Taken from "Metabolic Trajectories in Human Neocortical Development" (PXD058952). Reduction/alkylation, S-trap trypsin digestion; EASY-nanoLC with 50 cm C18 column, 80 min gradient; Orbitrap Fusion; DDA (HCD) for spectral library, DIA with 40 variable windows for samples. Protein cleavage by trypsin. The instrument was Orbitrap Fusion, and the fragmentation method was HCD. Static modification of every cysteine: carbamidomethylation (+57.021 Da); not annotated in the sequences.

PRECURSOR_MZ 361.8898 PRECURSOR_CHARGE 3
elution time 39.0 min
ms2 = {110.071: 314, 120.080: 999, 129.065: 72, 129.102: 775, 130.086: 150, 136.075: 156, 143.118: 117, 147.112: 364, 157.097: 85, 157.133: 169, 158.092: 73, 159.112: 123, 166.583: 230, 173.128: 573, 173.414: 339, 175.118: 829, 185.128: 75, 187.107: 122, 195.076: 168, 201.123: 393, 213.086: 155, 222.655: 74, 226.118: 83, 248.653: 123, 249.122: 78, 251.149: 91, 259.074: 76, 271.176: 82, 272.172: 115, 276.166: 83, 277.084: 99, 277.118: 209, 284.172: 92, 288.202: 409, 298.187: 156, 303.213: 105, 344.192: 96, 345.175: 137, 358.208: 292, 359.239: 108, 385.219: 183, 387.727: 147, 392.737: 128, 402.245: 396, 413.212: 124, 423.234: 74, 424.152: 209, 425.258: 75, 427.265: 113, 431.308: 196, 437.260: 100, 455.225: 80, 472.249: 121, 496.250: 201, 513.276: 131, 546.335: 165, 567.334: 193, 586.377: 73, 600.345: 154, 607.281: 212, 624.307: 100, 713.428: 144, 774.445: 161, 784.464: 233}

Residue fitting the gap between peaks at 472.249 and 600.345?
The difference is 128.096, which corresponds to lysine (K), residue mass 128.095.

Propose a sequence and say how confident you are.
VSLALKNPNK
Estimated probability: 0.99

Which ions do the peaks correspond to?
y(1)	147.112
y(3)	358.208
y(4)	472.249
y(5)	600.345
y(6)	713.428
y(7)	784.464
y(7)++	392.737
b(2)	187.107
y(1)-H2O	129.102
y(1)-NH3	130.086
y(4)-NH3	455.225
a(2)	159.112

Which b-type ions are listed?
b2.

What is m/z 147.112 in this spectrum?
Ion y(1) is the peak at m/z 147.112: the last residue (K), charge 1+.

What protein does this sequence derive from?
Vacuolar protein sorting-associated protein 26B (VPS26B, Q4G0F5), residues 50 to 59.